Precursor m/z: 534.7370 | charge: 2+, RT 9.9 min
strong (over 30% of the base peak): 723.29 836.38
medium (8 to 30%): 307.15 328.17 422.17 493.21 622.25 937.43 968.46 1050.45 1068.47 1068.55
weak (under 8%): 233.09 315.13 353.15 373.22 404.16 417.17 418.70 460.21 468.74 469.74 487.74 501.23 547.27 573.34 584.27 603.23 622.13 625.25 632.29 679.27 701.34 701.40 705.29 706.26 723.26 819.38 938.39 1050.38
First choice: MTITEADC[Carbamidomethyl]K, 0.99
Modifications: carbamidomethylation on C8; Formula: C42H73N11O17S2; Calculated mass: 1067.4627 Da; Taxon: Akkermansia muciniphila; Precursor neutral mass: 1067.459 Da
Fragment assignments: [(723.29, "y6"), (836.38, "y7"), (937.43, "y8"), (622.25, "y5"), (493.21, "y4"), (1068.47, "precursor"), (328.17, "b3-18"), (307.15, "y2"), (422.17, "y3"), (233.09, "b2"), (705.29, "y6-18"), (460.21, "y8-18^2+"), (404.16, "y3-18"), (353.15, "y6-18^2+"), (418.70, "y7^2+")]

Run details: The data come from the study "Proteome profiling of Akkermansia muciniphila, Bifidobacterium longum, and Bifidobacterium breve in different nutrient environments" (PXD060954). Sample species: Akkermansia muciniphila ATCC BAA-835. Recorded for this sample: strain: ATCC BAA-835; treatment: monoculture; medium: BHI base medium; material: cell pellet; time: 24 h. Enzyme: trypsin. Mass spectrometer used: timsTOF Pro.